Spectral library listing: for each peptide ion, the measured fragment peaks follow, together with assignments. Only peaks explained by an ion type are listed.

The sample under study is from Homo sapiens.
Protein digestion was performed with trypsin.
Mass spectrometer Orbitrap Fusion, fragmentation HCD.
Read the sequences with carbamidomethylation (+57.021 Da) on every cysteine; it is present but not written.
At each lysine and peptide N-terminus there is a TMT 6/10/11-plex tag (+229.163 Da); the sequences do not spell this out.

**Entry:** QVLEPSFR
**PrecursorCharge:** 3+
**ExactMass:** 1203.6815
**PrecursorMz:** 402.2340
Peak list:
102.0550  13 [immonium E] | 112.0870  1 [immonium R-17] | 120.0807  6 [immonium F] | 157.0971  3 [int PS-28] | 158.0924  5 [y1-17] | 167.0814  2 [int PS-18] | 175.1189  17 [y1] | 185.0921  4 [int PS] |
207.1128  7 [int SF-28] | 230.1701  15 [tag ion] | 235.1075  3 [int SF] | 243.1334  2 [int LE] | 253.6396  11 [y4^2+] | 305.1605  6 [y2-17] | 322.1872  6 [y2] | 330.2335  11 [a1] |
358.2285  83 [b1] | 391.2089  1 [y3-18] | 392.1921  4 [y3-17] | 409.2192  24 [y3] | 429.3019  17 [a2] | 457.2970  100 [b2] | 488.2611  5 [y4-18] | 489.2436  7 [y4-17] |
506.2722  71 [y4] | 542.3880  5 [a3] | 570.3813  27 [b3] | 617.3030  10 [y5-18] | 635.3149  8 [y5] | 671.4296  2 [a4] | 699.4239  5 [b4]
Conf.: 99%

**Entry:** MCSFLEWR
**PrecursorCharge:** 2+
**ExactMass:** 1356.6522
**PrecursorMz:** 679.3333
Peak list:
102.0551  4 [immonium E] | 112.0867  3 [immonium R-17] | 120.0807  10 [immonium F] | 158.0924  8 [y1-17] | 159.0916  21 [immonium W] | 175.1189  34 [y1] | 230.1701  35 [tag ion] | 333.2154  8 [a1] |
344.1716  14 [y2-17] | 361.1968  73 [y2] | 493.2468  3 [a2] | 521.2421  7 [b2] | 580.2775  3 [a3] | 608.2736  15 [b3] | 670.3256  5 [precursor-18^2+] | 727.3448  11 [a4] |
737.3306  3 [b4-18] | 755.3427  34 [b4] | 837.4252  7 [y6] | 840.4344  6 [a5] | 868.4263  34 [b5] | 969.4731  12 [a6] | 997.4668  100 [b6]
Conf.: 99%

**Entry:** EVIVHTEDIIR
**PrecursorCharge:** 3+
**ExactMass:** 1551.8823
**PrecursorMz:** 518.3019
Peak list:
102.0550  6 [immonium E] | 110.0712  100 [immonium H] | 175.1189  16 [y1] | 230.1700  28 [tag ion] | 359.2119  6 [b1] | 401.2874  11 [y3] | 433.2299  10 [y7-18^2+] | 442.2352  8 [y7^2+] |
458.2808  27 [b2] | 512.2979  30 [precursor-18^3+] | 516.3142  8 [y4] | 571.3650  50 [b3] | 576.8069  8 [b8^2+] | 645.3578  16 [y5] | 670.4388  40 [b4] | 746.4051  43 [y6] |
865.4547  8 [y7-18] | 883.4641  14 [y7]
Conf.: 99%